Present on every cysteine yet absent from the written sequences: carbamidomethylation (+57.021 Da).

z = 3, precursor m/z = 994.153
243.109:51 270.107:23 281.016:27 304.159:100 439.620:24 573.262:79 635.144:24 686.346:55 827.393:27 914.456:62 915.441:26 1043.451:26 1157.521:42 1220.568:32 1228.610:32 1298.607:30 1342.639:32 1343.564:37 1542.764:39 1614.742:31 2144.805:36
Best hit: AINQNPSGTYHLAASLNANEVELGPDER, probability 90%
Monoisotopic mass: 2979.4322 Da
Cleavages seen: 8 of 27
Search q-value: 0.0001
Protein: Immunoglobulin A1 protease (iga, Q97QP7)
Precursor neutral mass: 2979.437 Da
Fragment annotation:
y2 304.159
y5 573.262
y8 914.456
y6 686.346
internal-NQ 243.109
y10 1157.521
y14 1542.764
y12 1342.639
y23^2 1220.568
internal-GPD 270.107

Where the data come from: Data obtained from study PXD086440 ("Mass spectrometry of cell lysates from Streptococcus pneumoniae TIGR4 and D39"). Organisms in this study: Streptococcus pneumoniae TIGR4 and Streptococcus pneumoniae D39. Conditions of this sample: strain: TIGR4; genotype: wild type; material: cell lysate; extract: size-exclusion fractions 4-5, >10 kDa, SDS-PAGE band. The peptides come from proteins digested with trypsin. Acquisition instrument: Q Exactive HF.